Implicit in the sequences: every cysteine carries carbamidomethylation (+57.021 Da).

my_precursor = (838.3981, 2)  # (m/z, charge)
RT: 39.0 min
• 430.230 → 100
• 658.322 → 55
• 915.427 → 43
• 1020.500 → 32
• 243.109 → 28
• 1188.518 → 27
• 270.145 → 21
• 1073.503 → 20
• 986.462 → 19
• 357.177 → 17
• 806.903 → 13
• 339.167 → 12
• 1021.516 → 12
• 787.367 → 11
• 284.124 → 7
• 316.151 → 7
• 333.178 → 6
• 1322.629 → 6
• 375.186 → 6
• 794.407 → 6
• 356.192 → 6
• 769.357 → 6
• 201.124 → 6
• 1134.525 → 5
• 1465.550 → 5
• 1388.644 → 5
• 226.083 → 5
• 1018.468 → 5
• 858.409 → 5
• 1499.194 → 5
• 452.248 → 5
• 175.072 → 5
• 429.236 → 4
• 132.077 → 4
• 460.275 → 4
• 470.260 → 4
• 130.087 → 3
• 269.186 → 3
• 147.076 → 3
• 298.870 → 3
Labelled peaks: y4 at 430.230 | y6 at 658.322 | y9 at 915.427 | y12 at 1188.518 | b3-H2O at 270.145 | y11 at 1073.503 | y10 at 986.462 | b4-H2O at 357.177 | y7 at 787.367 | internal PGE at 284.124 | y3-NH3 at 316.151 | y3 at 333.178 | b4 at 375.186 | y7-H2O at 769.357 | internal SL at 201.124 | y14 at 1388.644 | b11 at 1018.468 | y8 at 858.409 | b2 at 175.072 | internal LSLD at 429.236 | b5-H2O at 470.260 | y1-NH3 at 130.087 | a2 at 147.076
Proposed peptide: SSLSLDSAGAEPMPGEK
Chance of being right: 99%
Calculated monoisotopic mass: 1674.7771 Da
Matched intensity: 71%
Bond coverage: 12 of 16

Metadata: The sample was obtained from Homo sapiens. Fragmentation type: HCD.